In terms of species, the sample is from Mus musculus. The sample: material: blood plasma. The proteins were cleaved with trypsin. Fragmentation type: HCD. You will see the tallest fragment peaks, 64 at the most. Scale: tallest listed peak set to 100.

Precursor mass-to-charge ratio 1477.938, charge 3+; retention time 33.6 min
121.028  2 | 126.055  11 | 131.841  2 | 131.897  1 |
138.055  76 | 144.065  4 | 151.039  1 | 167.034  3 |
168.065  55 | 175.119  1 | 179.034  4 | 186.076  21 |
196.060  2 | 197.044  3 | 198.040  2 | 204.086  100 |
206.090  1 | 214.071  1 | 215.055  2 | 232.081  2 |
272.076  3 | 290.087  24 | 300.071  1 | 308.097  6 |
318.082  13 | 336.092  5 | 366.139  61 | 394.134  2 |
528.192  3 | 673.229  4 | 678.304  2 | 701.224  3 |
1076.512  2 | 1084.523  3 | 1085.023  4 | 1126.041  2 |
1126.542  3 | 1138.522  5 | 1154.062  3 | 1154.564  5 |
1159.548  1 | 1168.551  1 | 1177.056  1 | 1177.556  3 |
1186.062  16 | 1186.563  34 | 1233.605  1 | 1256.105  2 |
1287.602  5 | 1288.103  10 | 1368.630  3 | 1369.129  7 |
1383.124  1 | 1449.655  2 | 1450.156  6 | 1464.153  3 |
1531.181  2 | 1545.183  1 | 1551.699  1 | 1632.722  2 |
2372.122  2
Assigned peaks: nothing assigned
Best candidate: unidentified